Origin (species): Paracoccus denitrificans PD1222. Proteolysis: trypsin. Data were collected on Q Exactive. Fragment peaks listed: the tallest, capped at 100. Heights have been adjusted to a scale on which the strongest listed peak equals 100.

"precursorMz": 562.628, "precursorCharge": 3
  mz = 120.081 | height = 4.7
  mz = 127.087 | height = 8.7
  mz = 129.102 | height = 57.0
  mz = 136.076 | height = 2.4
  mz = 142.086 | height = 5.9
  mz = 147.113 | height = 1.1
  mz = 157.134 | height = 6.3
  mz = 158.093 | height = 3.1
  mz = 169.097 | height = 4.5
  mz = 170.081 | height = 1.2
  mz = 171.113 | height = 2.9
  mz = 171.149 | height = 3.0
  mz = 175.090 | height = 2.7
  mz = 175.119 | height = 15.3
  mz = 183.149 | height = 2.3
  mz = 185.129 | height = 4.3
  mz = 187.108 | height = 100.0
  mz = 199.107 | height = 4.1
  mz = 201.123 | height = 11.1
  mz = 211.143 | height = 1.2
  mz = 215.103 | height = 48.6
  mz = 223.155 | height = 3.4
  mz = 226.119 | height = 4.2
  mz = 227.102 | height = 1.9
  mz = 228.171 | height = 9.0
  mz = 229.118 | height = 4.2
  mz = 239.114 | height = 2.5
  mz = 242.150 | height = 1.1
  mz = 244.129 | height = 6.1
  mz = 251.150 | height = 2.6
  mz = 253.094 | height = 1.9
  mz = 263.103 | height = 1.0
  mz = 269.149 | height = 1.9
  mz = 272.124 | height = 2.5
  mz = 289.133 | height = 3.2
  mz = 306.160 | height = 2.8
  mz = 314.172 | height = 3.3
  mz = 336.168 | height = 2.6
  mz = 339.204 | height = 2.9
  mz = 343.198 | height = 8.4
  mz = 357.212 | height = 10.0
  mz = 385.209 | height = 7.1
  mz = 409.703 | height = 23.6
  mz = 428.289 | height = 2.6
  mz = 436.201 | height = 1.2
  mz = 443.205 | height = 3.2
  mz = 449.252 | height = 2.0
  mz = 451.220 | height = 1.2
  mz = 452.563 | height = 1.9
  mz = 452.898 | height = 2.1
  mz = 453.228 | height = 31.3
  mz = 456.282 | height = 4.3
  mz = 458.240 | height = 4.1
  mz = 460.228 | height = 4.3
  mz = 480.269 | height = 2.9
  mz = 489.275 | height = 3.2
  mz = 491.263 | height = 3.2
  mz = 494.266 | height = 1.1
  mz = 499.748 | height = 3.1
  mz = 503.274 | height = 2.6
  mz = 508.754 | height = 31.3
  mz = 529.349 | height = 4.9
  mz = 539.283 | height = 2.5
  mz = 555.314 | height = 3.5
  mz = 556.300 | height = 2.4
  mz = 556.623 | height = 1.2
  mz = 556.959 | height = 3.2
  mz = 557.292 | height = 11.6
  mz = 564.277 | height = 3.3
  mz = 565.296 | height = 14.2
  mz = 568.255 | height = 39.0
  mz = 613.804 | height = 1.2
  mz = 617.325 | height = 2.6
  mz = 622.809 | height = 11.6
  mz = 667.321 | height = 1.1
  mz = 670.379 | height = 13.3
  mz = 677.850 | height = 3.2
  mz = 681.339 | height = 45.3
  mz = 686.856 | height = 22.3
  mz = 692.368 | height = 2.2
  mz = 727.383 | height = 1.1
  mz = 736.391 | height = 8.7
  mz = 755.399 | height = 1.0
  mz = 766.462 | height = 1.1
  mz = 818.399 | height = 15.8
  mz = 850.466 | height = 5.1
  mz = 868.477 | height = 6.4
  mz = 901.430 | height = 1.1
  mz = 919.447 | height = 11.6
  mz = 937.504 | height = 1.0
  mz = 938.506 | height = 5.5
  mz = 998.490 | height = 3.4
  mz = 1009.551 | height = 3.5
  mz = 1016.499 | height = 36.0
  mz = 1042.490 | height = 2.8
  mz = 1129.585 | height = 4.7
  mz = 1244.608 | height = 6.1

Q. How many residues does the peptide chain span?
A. 14 residues long.

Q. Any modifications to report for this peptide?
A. No, none.

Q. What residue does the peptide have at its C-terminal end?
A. Arginine, written R.

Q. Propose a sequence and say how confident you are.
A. DVVKDLPTHIDFMR
Match confidence: 99%

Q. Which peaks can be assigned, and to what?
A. y1+ 175.119; y2+ 306.160; y3+ 453.228; y4+ 568.255; y5+ 681.339; y6+ 818.399; y6++ 409.703; y7+ 919.447; y7++ 460.228; y8+ 1016.499; y8++ 508.754; y9+ 1129.585; y9++ 565.296; y10+ 1244.608; y10++ 622.809; y11++ 686.856; y11+++ 458.240; y12++ 736.391; y12+++ 491.263; b2+ 215.103; b3+ 314.172; b5+ 557.292; b6+ 670.379; b8+ 868.477; b9++ 503.274; b11++ 617.325; y1-NH3+ 158.093; y2-NH3+ 289.133; y3-NH3+ 436.201; y7-H2O+ 901.430; y7-H2O++ 451.220; y8-H2O+ 998.490; y8-H2O++ 499.748; y10-H2O++ 613.804; y11-H2O++ 677.850; y12-H2O++ 727.383; b5-H2O+ 539.283; b8-H2O+ 850.466; b9-H2O++ 494.266; a2+ 187.108; p-H2O+++ 556.623; internal PT-CO 171.113; internal LP-CO 183.149; internal PT 199.107; internal DL-CO 201.123; internal LP 211.143; internal HI-CO 223.155; internal VK 228.171; internal DL 229.118; internal TH 239.114; internal KD 244.129; internal HI 251.150; internal DF 263.103; internal PTH 336.168; internal VKD 343.198; internal KDL 357.212; internal LPTH 449.252; internal VKDL 456.282; internal PTHID 564.277; F immonium 120.081